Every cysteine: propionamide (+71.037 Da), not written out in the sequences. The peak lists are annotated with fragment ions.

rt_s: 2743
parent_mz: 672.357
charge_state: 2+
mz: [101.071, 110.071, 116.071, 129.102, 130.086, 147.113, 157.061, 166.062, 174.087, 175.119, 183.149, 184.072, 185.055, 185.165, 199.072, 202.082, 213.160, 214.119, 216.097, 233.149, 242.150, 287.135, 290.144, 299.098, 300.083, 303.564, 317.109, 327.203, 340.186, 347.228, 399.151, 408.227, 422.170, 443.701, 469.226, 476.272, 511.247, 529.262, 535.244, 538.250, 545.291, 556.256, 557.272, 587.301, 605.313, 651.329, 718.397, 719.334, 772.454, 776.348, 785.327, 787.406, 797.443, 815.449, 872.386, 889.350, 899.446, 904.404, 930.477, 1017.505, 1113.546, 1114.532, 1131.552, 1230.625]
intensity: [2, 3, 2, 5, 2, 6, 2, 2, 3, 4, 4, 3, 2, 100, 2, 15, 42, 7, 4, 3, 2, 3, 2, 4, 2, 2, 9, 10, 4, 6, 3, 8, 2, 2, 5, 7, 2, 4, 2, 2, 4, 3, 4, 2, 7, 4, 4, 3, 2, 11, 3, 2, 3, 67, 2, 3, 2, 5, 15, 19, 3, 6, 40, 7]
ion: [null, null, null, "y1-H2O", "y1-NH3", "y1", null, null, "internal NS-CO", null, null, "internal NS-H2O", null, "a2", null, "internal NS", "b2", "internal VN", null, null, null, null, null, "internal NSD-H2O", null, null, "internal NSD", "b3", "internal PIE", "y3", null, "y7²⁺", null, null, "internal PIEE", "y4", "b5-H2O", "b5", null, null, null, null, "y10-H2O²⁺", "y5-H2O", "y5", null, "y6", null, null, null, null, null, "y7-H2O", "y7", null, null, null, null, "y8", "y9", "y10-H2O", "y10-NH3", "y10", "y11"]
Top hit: IVNSDPIEESIK
Probability correct: 99%
Monoisotopic mass: 1342.6980 Da; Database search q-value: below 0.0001; Protein: Peroxisomal bifunctional enzyme (EHHADH, A0AAA9SND8); Location: 172-183; Measured neutral mass: 1342.699 Da

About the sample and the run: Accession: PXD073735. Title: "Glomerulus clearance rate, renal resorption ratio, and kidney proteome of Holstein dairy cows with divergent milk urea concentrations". The sample analysed here came from Bos taurus. The sample: strain: German Holstein; material: kidney cortex and medulla; medium: total mixed ration, 15% crude protein. For digestion, trypsin was used. The spectra were recorded on Q Exactive HF.